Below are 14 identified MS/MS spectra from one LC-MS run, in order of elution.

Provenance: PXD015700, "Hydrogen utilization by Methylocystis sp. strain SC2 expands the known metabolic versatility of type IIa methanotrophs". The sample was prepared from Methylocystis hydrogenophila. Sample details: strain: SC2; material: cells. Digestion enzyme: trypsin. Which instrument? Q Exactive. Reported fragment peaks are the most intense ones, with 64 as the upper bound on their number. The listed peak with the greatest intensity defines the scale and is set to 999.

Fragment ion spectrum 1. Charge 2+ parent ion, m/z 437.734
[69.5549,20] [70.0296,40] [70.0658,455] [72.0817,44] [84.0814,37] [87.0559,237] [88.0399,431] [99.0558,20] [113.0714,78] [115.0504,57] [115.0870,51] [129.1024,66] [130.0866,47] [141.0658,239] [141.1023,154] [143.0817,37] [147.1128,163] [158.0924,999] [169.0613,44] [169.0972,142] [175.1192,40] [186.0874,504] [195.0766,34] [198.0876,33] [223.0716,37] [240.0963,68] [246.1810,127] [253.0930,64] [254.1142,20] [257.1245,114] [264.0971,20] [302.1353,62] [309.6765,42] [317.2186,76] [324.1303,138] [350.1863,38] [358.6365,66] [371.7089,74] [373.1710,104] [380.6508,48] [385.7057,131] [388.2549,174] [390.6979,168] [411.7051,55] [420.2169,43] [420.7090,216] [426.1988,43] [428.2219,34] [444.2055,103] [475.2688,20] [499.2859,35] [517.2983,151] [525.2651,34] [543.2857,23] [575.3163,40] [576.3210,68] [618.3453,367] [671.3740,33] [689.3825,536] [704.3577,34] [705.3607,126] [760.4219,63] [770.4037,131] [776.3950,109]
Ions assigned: 147.11 -> y1; 246.18 -> y2; 317.22 -> y3; 388.25 -> y4; 517.30 -> y5; 618.35 -> y6; 309.68 -> y6²⁺; 689.38 -> y7; 760.42 -> y8; 186.09 -> b2; 257.12 -> b3; 129.10 -> y1-H2O; 130.09 -> y1-NH3; 499.29 -> y5-H2O; 671.37 -> y7-H2O; 371.71 -> y8-H2O²⁺; 169.06 -> b2-NH3; 240.10 -> b3-NH3; 87.06 -> a1; 158.09 -> a2; 115.09 -> AA-CO internal; 143.08 -> AA internal; 302.14 -> ATE internal; 373.17 -> AATE internal; 72.08 -> immonium V; 84.08 -> immonium K-NH3
Ranked matches:
* NAATEAAVK: 99%
Elemental formula: C36H63N11O14; Cleavages seen: 8 of 8; Residues the ladder does not order: none

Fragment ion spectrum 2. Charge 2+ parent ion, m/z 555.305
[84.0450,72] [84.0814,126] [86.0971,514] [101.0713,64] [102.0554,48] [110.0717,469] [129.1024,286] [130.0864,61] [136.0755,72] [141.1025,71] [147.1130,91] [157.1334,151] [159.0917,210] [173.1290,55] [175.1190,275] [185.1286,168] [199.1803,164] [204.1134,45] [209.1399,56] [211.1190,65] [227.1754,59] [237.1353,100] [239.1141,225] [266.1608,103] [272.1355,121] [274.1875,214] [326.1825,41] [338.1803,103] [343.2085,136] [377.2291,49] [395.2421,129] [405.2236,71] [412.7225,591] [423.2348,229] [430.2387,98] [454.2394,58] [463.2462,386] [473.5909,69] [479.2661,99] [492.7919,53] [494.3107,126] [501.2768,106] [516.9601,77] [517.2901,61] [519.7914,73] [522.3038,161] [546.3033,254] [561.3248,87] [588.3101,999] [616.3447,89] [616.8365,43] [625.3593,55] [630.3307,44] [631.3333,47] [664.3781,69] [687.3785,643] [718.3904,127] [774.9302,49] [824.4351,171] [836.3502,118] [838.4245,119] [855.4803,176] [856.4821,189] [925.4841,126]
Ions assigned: 175.12 -> y1; 343.21 -> y3; 430.24 -> y4; 501.28 -> y5; 588.31 -> y6; 687.38 -> y7; 824.44 -> y8; 412.72 -> y8²⁺; 925.48 -> y9; 463.25 -> y9²⁺; 519.79 -> y10²⁺; 185.13 -> b2; 423.23 -> b4; 522.30 -> b5; 326.18 -> y3-NH3; 454.24 -> y9-H2O²⁺; 405.22 -> b4-H2O; 157.13 -> a2; 395.24 -> a4; 494.31 -> a5; 546.30 -> prec-H2O²⁺; 209.14 -> HV-CO internal; 211.12 -> TH-CO internal; 237.14 -> HV internal; 239.11 -> TH internal; 338.18 -> THV internal; 86.10 -> immonium L/I; 110.07 -> immonium H
Ranked matches:
* ALTHVSASPAR: 99%
Elemental formula: C47H80N16O15; Cleavages seen: 9 of 10; Residues the ladder does not order: P9-A10

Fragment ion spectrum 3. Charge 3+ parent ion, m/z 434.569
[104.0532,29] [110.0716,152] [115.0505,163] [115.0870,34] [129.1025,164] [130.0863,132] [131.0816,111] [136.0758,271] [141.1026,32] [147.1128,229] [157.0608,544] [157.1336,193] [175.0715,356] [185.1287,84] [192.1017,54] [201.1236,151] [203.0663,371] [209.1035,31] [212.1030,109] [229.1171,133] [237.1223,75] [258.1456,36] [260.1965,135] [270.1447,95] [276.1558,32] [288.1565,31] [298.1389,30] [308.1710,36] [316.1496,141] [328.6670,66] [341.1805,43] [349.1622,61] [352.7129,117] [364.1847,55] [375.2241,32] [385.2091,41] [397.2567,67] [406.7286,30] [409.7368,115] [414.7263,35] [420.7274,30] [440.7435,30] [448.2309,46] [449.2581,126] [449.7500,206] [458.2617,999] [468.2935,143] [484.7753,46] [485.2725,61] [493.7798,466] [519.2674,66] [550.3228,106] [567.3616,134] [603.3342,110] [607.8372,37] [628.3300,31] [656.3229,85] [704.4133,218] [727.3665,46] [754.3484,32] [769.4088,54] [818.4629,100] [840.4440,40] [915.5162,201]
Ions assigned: 147.11 -> y1; 260.20 -> y2; 397.26 -> y3; 468.29 -> y4; 567.36 -> y5; 704.41 -> y6; 352.71 -> y6²⁺; 818.46 -> y7; 409.74 -> y7²⁺; 915.52 -> y8; 458.26 -> y8²⁺; 493.78 -> y9²⁺; 550.32 -> y10²⁺; 607.84 -> y11²⁺; 203.07 -> b2; 316.15 -> b3; 129.10 -> y1-H2O; 130.09 -> y1-NH3; 449.75 -> y8-NH3²⁺; 298.14 -> b3-H2O; 175.07 -> a2; 288.16 -> a3; 157.13 -> LA-CO internal; 185.13 -> LA internal; 201.12 -> DL-CO internal; 209.10 -> AH internal; 212.10 -> PN internal; 229.12 -> DL internal; 308.17 -> HVA internal; 349.16 -> PNH internal; 448.23 -> PNHV internal; 519.27 -> PNHVA internal; 656.32 -> PNHVAH internal; 110.07 -> immonium H
Ranked matches:
* SDLAPNHVAHIK: 99%
Elemental formula: C57H92N18O17; Cleavages seen: 11 of 11; Residues the ladder does not order: none

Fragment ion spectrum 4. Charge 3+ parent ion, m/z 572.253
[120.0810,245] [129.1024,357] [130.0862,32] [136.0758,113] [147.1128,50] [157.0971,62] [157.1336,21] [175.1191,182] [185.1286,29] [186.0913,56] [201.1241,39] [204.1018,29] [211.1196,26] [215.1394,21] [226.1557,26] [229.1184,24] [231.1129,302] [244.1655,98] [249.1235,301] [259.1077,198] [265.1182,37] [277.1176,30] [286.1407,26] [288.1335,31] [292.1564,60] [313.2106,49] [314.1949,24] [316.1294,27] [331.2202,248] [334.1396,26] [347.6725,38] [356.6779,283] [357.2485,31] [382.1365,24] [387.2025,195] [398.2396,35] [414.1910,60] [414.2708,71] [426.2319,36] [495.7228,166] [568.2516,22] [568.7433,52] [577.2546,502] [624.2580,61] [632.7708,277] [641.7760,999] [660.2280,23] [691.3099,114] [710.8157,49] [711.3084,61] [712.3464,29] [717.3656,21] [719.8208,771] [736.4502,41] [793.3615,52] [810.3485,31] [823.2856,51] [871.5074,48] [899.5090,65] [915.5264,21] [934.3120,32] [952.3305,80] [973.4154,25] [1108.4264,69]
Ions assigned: 175.12 -> y1; 331.22 -> y2; 292.16 -> y4²⁺; 712.35 -> y5; 356.68 -> y5²⁺; 414.19 -> y6²⁺; 495.72 -> y7²⁺; 577.25 -> y8²⁺; 641.78 -> y9²⁺; 691.31 -> y10²⁺; 719.82 -> y11²⁺; 793.36 -> y12²⁺; 277.12 -> b2; 334.14 -> b3; 313.21 -> y2-H2O; 314.19 -> y2-NH3; 347.67 -> y5-H2O²⁺; 810.35 -> y6-NH3; 973.42 -> y7-NH3; 568.25 -> y8-H2O²⁺; 568.74 -> y8-NH3²⁺; 632.77 -> y9-H2O²⁺; 710.82 -> y11-H2O²⁺; 711.31 -> y11-NH3²⁺; 259.11 -> b2-H2O; 316.13 -> b3-H2O; 249.12 -> a2; 129.10 -> GV-CO internal; 157.10 -> GV internal; 201.12 -> VE-CO internal; 229.12 -> VE internal; 286.14 -> GVE internal; 382.14 -> DEH internal; 120.08 -> immonium F; 136.08 -> immonium Y
Ranked matches:
* EFGVEYYDEHDRR: 99%
Elemental formula: C75H103N21O26; Cleavages seen: 11 of 12; Residues the ladder does not order: H10-D11

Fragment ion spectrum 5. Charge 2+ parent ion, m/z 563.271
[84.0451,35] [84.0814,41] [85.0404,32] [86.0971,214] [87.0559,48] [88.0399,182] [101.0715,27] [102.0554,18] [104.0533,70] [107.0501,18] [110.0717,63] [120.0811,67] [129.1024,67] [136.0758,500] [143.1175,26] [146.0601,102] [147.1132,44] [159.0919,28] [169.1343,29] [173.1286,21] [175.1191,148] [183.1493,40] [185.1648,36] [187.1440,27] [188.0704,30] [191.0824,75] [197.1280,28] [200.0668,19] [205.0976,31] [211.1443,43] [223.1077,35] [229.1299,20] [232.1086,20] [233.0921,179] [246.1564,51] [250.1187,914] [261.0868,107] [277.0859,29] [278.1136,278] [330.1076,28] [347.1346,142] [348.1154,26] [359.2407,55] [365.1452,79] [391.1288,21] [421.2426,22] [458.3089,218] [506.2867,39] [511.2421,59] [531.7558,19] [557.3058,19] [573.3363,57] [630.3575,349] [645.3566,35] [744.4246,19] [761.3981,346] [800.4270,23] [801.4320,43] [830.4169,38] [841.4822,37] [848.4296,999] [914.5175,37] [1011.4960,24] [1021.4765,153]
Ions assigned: 175.12 -> y1; 246.16 -> y2; 359.24 -> y3; 458.31 -> y4; 573.34 -> y5; 630.36 -> y6; 761.40 -> y7; 848.43 -> y8; 1011.50 -> y9; 278.11 -> b2; 365.15 -> b3; 229.13 -> y2-NH3; 830.42 -> y8-H2O; 261.09 -> b2-NH3; 347.13 -> b3-H2O; 348.12 -> b3-NH3; 87.06 -> a1; 250.12 -> a2; 391.13 -> SMGD internal; 86.10 -> immonium L/I; 88.04 -> immonium D; 104.05 -> immonium M; 136.08 -> immonium Y
Ranked matches:
* NYSMGDVIAR: 99%
Elemental formula: C47H76N14O16S; Cleavages seen: 9 of 9; Residues the ladder does not order: none

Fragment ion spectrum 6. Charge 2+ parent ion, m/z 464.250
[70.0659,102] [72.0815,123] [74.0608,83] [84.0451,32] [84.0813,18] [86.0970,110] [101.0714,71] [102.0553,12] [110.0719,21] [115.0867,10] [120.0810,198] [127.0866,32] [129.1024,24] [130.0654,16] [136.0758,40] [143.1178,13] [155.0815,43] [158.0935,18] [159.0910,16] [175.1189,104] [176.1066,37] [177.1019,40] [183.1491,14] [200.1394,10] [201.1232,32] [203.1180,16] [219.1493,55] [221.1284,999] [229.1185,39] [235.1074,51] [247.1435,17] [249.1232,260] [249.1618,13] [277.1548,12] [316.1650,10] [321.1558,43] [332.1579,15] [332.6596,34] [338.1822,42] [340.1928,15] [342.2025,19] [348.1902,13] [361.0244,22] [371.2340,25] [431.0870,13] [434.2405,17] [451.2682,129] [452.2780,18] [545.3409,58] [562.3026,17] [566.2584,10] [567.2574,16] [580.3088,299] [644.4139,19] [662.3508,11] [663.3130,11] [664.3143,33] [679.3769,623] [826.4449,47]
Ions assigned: 175.12 -> y1; 338.18 -> y2; 451.27 -> y3; 580.31 -> y4; 679.38 -> y5; 340.19 -> y5²⁺; 826.44 -> y6; 249.12 -> b2; 348.19 -> b3; 158.09 -> y1-NH3; 321.16 -> y2-NH3; 434.24 -> y3-NH3; 562.30 -> y4-H2O; 662.35 -> y5-NH3; 74.06 -> a1; 221.13 -> a2; 201.12 -> VE-CO internal; 219.15 -> FV-CO internal; 229.12 -> VE internal; 247.14 -> FV internal; 249.16 -> LY-CO internal; 277.15 -> LY internal; 342.20 -> VEL internal; 72.08 -> immonium V; 84.05 -> immonium E-H2O; 86.10 -> immonium L/I; 102.06 -> immonium E; 120.08 -> immonium F; 136.08 -> immonium Y
Ranked matches:
* TFVELYR: 99%
Elemental formula: C44H66N10O12; Cleavages seen: 6 of 6; Residues the ladder does not order: none

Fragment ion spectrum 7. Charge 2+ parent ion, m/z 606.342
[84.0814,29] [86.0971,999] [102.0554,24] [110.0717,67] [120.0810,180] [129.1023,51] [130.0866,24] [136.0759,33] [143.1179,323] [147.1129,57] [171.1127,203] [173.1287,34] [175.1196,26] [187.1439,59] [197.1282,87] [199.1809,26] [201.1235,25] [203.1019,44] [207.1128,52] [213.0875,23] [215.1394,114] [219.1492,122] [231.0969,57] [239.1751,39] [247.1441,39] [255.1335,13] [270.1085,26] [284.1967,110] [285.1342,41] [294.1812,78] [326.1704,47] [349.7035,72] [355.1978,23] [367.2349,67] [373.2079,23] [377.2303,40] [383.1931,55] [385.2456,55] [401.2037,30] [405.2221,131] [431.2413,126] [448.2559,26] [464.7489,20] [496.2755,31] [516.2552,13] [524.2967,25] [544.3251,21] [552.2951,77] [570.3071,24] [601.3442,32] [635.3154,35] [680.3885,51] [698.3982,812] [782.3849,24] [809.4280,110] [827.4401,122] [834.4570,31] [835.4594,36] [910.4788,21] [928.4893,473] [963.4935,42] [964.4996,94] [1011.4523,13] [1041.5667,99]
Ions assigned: 147.11 -> y1; 294.18 -> y2; 431.24 -> y3; 544.33 -> y4; 601.34 -> y5; 698.40 -> y6; 349.70 -> y6²⁺; 827.44 -> y7; 928.49 -> y8; 464.75 -> y8²⁺; 1041.57 -> y9; 171.11 -> b2; 284.20 -> b3; 385.25 -> b4; 129.10 -> y1-H2O; 130.09 -> y1-NH3; 809.43 -> y7-H2O; 405.22 -> y7-H2O²⁺; 910.48 -> y8-H2O; 367.23 -> b4-H2O; 496.28 -> b5-H2O; 143.12 -> a2; 187.14 -> IT-CO internal; 197.13 -> IT-H2O internal; 203.10 -> TE-CO internal; 213.09 -> TE-H2O internal; 215.14 -> IT internal; 231.10 -> TE internal; 285.13 -> HF internal; 552.30 -> PGLHF internal; 84.08 -> immonium K-NH3; 86.10 -> immonium L/I; 102.06 -> immonium E; 110.07 -> immonium H; 120.08 -> immonium F
Ranked matches:
* GLITEPGLHFK: 99%
Elemental formula: C57H90N14O15; Cleavages seen: 9 of 10; Residues the ladder does not order: G1-L2

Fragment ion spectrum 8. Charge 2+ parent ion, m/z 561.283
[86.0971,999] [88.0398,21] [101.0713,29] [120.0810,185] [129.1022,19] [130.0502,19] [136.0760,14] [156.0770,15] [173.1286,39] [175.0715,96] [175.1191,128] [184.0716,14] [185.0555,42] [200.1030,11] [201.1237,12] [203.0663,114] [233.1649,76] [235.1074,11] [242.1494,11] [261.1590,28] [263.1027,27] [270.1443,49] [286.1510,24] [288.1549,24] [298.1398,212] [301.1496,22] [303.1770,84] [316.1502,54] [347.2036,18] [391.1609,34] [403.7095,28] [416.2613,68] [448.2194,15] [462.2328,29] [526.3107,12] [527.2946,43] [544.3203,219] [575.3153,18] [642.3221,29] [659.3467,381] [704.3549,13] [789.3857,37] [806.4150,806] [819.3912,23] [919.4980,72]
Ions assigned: 175.12 -> y1; 303.18 -> y2; 416.26 -> y3; 544.32 -> y4; 659.35 -> y5; 806.42 -> y6; 403.71 -> y6²⁺; 919.50 -> y7; 203.07 -> b2; 316.15 -> b3; 819.39 -> b7; 286.15 -> y2-NH3; 526.31 -> y4-H2O; 527.29 -> y4-NH3; 642.32 -> y5-NH3; 789.39 -> y6-NH3; 185.06 -> b2-H2O; 298.14 -> b3-H2O; 88.04 -> a1; 175.07 -> a2; 288.15 -> a3; 173.13 -> SL-CO internal; 201.12 -> SL internal; 233.16 -> LF-CO internal; 235.11 -> FD-CO internal; 242.15 -> QL internal; 261.16 -> LF internal; 263.10 -> FD internal; 391.16 -> FDQ internal; 86.10 -> immonium L/I; 101.07 -> immonium Q; 120.08 -> immonium F
Ranked matches:
* DSLFDQLQR: 99%
Elemental formula: C48H76N14O17; Cleavages seen: 7 of 8; Residues the ladder does not order: D1-S2

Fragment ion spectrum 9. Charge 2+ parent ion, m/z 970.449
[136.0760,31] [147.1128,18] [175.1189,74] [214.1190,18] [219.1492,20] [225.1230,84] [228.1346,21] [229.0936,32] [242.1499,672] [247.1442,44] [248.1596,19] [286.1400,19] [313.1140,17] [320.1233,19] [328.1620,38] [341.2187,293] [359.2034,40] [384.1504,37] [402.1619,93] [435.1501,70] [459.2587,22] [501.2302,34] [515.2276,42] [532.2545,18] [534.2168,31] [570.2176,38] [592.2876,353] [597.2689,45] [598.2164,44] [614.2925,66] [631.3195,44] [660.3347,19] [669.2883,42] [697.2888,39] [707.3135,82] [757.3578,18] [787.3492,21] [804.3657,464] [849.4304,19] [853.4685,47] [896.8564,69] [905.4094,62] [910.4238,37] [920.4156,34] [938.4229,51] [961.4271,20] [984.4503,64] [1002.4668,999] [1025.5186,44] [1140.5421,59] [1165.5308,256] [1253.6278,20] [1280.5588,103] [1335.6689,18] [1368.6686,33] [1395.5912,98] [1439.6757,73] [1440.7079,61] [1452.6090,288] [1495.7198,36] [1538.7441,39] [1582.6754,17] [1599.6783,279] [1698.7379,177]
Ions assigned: 175.12 -> y1; 592.29 -> y5; 707.31 -> y6; 804.37 -> y7; 905.41 -> y8; 1002.47 -> y9; 1165.53 -> y10; 1280.56 -> y11; 1395.59 -> y12; 1452.61 -> y13; 1599.68 -> y14; 1698.74 -> y15; 242.15 -> b2; 341.22 -> b3; 660.33 -> b6; 938.42 -> b8; 984.45 -> y9-H2O; 225.12 -> b2-NH3; 757.36 -> b7-H2O; 920.42 -> b8-H2O; 219.15 -> VF-CO internal; 228.13 -> QV internal; 247.14 -> VF internal; 320.12 -> FGD internal; 435.15 -> FGDD internal; 136.08 -> immonium Y
Ranked matches:
* LQVFGDDYPTPDGTC(cam)VR: 99%
Elemental formula: C84H126N22O29S; Cleavages seen: 12 of 16; Residues the ladder does not order: L1-Q2, G13-V16
Looks chimeric with: DGSAAVADIDGDSYELITK (2+), giving 147.11 -> y1; 248.16 -> y2; 402.16 -> b5; 501.23 -> b6; 853.47 -> y7; 1025.52 -> y9; 1140.54 -> y10; 1253.63 -> y11

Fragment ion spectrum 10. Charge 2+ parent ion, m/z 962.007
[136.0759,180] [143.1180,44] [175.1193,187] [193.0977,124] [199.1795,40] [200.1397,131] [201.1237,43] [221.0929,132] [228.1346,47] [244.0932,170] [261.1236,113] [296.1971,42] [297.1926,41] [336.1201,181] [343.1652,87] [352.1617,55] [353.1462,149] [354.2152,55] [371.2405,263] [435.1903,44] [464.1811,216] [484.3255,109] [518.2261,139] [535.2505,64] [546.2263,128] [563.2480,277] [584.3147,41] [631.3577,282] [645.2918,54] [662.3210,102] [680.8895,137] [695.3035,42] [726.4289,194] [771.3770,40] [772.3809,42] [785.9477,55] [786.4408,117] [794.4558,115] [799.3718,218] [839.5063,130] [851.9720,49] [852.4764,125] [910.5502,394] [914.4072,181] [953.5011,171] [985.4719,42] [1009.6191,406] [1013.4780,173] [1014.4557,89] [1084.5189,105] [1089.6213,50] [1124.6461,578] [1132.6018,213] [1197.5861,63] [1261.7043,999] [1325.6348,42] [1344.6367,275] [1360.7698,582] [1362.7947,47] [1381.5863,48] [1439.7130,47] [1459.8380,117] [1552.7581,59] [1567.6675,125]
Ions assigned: 175.12 -> y1; 371.24 -> y3; 484.33 -> y4; 726.43 -> y6; 839.51 -> y7; 910.55 -> y8; 1009.62 -> y9; 1124.65 -> y10; 1261.70 -> y11; 631.36 -> y11²⁺; 1360.77 -> y12; 680.89 -> y12²⁺; 1459.84 -> y13; 794.46 -> y14²⁺; 851.97 -> y15²⁺; 221.09 -> b2; 336.12 -> b3; 464.18 -> b4; 563.25 -> b5; 662.32 -> b6; 799.37 -> b7; 914.41 -> b8; 1013.48 -> b9; 1084.52 -> b10; 1197.59 -> b11; 1325.63 -> b12; 1439.71 -> b13; 1552.76 -> b14; 354.22 -> y3-NH3; 785.95 -> y14-NH3²⁺; 546.23 -> b5-NH3; 645.29 -> b6-NH3; 193.10 -> a2; 535.25 -> a5; 771.38 -> a7; 985.47 -> a9; 953.50 -> prec-NH3²⁺; 200.14 -> QV-CO internal; 228.13 -> QV internal; 244.09 -> DQ internal; 343.17 -> DQV internal; 352.16 -> VHD internal; 136.08 -> immonium Y
Ranked matches:
* GYDQVVHDVAIQNLPVR: 99%
Elemental formula: C85H135N25O26; Cleavages seen: 14 of 16; Residues the ladder does not order: G1-Y2, P15-V16

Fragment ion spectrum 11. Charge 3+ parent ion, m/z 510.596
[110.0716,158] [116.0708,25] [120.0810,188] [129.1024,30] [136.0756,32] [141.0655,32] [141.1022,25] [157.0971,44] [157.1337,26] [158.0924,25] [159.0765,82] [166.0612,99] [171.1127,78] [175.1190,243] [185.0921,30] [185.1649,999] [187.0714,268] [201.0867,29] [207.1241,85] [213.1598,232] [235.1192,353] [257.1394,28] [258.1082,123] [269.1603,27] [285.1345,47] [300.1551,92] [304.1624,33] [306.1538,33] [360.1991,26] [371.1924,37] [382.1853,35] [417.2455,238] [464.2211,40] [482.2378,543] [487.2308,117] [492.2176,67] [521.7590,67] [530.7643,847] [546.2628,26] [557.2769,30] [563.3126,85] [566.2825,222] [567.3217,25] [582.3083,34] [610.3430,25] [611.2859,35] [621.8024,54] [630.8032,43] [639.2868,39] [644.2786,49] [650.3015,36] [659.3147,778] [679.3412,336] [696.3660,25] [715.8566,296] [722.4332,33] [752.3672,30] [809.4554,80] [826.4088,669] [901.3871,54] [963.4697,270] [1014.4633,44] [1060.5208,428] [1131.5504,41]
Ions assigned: 175.12 -> y1; 304.16 -> y2; 417.25 -> y3; 679.34 -> y5; 826.41 -> y6; 963.47 -> y7; 482.24 -> y7²⁺; 1060.52 -> y8; 530.76 -> y8²⁺; 1131.55 -> y9; 566.28 -> y9²⁺; 630.80 -> y10²⁺; 659.31 -> y11²⁺; 715.86 -> y12²⁺; 213.16 -> b2; 557.28 -> b10²⁺; 158.09 -> y1-NH3; 521.76 -> y8-H2O²⁺; 621.80 -> y10-H2O²⁺; 185.16 -> a2; 159.08 -> GE-CO internal; 171.11 -> LG internal; 187.07 -> GE internal; 201.09 -> EA internal; 207.12 -> PH-CO internal; 235.12 -> PH internal; 257.14 -> HF-CO internal; 258.11 -> GEA internal; 285.13 -> HF internal; 300.16 -> LGE internal; 306.15 -> APH internal; 371.19 -> LGEA internal; 382.19 -> PHF internal; 644.28 -> PHFFD internal; 110.07 -> immonium H; 120.08 -> immonium F
Ranked matches:
* VLGEAPHFFDIER: 99%
Elemental formula: C71H104N18O20; Cleavages seen: 11 of 12; Residues the ladder does not order: F9-D10

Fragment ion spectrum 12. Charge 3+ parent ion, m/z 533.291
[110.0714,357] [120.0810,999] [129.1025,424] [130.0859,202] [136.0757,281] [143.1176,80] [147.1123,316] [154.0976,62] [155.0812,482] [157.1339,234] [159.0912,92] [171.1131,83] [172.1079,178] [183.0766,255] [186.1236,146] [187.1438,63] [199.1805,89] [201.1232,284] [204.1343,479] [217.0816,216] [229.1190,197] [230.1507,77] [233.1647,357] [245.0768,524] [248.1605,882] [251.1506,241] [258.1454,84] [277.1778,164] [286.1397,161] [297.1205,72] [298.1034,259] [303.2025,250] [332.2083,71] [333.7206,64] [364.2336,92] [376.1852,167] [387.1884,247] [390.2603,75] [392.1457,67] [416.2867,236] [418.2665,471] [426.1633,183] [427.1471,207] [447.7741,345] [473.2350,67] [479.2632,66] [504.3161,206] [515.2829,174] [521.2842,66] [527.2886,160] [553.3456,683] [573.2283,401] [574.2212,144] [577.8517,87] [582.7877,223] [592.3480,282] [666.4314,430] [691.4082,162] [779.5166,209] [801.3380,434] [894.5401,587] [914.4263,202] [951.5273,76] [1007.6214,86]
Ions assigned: 147.11 -> y1; 204.13 -> y2; 303.20 -> y3; 416.29 -> y4; 553.35 -> y5; 277.18 -> y5²⁺; 666.43 -> y6; 333.72 -> y6²⁺; 779.52 -> y7; 390.26 -> y7²⁺; 894.54 -> y8; 447.77 -> y8²⁺; 1007.62 -> y9; 504.32 -> y9²⁺; 577.85 -> y10²⁺; 129.10 -> y1-H2O; 130.09 -> y1-NH3; 186.12 -> y2-H2O; 183.08 -> b2-NH3; 297.12 -> b3-H2O; 298.10 -> b3-NH3; 426.16 -> b4-H2O; 427.15 -> b4-NH3; 573.23 -> b5-H2O; 801.34 -> b7-H2O; 914.43 -> b8-H2O; 582.79 -> b10-H2O²⁺; 172.11 -> a2; 527.29 -> prec-H2O³⁺; 201.12 -> ID-CO internal; 217.08 -> DE-CO internal; 229.12 -> ID internal; 245.08 -> DE internal; 251.15 -> IH internal; 364.23 -> LIH internal; 376.19 -> FID internal; 392.15 -> DEF internal; 479.26 -> DLIH internal; 110.07 -> immonium H; 120.08 -> immonium F
Ranked matches:
* QADEFIDLIHLVGK: 99%
Elemental formula: C73H116N18O22; Cleavages seen: 10 of 13; Residues the ladder does not order: Q1-E4

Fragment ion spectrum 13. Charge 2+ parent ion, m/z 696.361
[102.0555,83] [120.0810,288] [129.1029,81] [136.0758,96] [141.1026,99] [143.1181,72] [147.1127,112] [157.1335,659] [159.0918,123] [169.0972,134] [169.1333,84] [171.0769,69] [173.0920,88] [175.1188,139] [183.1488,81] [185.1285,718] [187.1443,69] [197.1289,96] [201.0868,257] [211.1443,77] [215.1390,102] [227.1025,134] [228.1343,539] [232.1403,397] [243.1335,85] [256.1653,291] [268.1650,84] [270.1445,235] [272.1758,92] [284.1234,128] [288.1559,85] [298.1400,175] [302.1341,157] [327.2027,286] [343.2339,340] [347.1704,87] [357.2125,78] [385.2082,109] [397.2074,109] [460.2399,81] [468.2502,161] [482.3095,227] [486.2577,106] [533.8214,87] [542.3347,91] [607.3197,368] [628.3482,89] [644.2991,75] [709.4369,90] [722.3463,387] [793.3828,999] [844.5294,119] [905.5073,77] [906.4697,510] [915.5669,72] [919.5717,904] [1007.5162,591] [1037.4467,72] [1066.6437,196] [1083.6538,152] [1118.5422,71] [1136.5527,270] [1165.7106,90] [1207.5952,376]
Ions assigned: 175.12 -> y1; 232.14 -> y2; 347.17 -> y3; 607.32 -> y5; 722.35 -> y6; 793.38 -> y7; 906.47 -> y8; 1007.52 -> y9; 1136.55 -> y10; 1207.60 -> y11; 185.13 -> b2; 256.17 -> b3; 385.21 -> b4; 486.26 -> b5; 1118.54 -> y10-H2O; 468.25 -> b5-H2O; 157.13 -> a2; 357.21 -> a4; 173.09 -> AE-CO internal; 187.14 -> TI-CO internal; 197.13 -> TI-H2O internal; 201.09 -> AE internal; 215.14 -> TI internal; 284.12 -> AET-H2O internal; 302.13 -> AET internal; 102.06 -> immonium E; 120.08 -> immonium F
Ranked matches:
* ALAETIADFLDGR: 99%
Elemental formula: C61H98N16O21; Cleavages seen: 10 of 12; Residues the ladder does not order: A1-L2, F9-L10
Looks chimeric with: LNVFPINIPPLR (2+), giving 228.13 -> b2; 327.20 -> b3; 482.31 -> y4; 709.44 -> y6; 919.57 -> y8; 1066.64 -> y9; 1165.71 -> y10

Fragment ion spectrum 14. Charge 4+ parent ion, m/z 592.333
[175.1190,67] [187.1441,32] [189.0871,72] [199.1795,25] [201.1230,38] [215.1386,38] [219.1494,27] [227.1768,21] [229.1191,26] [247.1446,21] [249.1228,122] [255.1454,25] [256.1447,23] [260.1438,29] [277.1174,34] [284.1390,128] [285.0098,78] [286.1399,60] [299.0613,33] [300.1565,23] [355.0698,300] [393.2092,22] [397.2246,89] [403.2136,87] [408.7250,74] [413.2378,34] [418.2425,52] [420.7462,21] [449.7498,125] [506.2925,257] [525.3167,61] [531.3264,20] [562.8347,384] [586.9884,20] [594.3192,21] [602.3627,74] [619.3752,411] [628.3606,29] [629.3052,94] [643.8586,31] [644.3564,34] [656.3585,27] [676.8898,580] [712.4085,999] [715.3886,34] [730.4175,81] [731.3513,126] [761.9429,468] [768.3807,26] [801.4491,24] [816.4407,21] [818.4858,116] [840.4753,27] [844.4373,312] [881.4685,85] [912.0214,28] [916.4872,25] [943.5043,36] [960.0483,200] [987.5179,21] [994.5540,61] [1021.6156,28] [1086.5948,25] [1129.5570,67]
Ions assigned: 175.12 -> y1; 403.21 -> y3; 629.31 -> y5; 393.21 -> y6²⁺; 449.75 -> y7²⁺; 506.29 -> y8²⁺; 562.83 -> y9²⁺; 619.38 -> y10²⁺; 676.89 -> y11²⁺; 712.41 -> y12²⁺; 761.94 -> y13²⁺; 818.49 -> y14²⁺; 960.05 -> y16²⁺; 189.09 -> b2; 731.35 -> b6; 844.44 -> b7; 943.50 -> b8; 255.15 -> y2-NH3; 768.38 -> y6-NH3; 881.47 -> y7-NH3; 994.55 -> y8-NH3; 816.44 -> a7; 199.18 -> LL-CO internal; 201.12 -> DL-CO internal; 227.18 -> LL internal; 229.12 -> DL internal; 256.14 -> PW-CO internal; 260.14 -> MK internal; 284.14 -> PW internal; 286.14 -> VAD internal; 300.16 -> ADL internal; 397.22 -> PWL internal; 413.24 -> ADLL internal; 525.32 -> KPWL internal
Ranked matches:
* TSMKPWLVADLLILRPEMPR: 99%
Elemental formula: C108H180N28O27S2; Cleavages seen: 14 of 19; Residues the ladder does not order: T1-S2, M3-K4, P5-W6, P16-E17, M18-P19